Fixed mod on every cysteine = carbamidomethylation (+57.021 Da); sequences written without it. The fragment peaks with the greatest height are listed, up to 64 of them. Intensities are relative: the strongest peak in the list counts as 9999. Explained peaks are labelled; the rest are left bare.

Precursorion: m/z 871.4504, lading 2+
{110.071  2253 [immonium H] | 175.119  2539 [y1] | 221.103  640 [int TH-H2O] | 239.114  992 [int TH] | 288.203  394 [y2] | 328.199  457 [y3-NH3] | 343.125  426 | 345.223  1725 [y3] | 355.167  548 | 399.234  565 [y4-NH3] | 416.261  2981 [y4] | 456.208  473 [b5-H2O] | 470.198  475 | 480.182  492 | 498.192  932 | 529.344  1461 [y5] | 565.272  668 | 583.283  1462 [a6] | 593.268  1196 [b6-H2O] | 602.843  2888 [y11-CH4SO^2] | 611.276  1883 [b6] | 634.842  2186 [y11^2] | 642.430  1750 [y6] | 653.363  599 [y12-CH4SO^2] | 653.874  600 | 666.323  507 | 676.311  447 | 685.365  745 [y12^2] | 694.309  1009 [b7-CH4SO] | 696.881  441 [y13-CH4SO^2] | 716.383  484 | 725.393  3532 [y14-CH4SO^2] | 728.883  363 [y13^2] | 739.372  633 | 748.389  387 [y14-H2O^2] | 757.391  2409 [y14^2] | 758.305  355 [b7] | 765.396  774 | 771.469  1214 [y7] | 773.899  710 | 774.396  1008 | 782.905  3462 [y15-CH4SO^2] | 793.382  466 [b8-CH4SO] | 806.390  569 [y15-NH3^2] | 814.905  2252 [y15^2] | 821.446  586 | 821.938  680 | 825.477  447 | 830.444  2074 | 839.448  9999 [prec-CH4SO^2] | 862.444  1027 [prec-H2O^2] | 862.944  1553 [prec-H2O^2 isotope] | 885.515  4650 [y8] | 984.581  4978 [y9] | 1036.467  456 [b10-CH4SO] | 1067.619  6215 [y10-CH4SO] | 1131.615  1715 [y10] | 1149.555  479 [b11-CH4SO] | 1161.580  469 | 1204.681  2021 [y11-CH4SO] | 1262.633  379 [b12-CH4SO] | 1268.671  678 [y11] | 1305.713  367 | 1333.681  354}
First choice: LN(+0.98)GSTHM(+15.99)VNELIAGLR, probability 99%
Modified residues: deamidation on N2 and oxidation on M7 | Monoisotopic mass: 1740.8829 Da | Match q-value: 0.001 | Residues whose order the peaks leave open: none

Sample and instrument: The protease used was trypsin. Data were collected with HCD fragmentation on Q Exactive.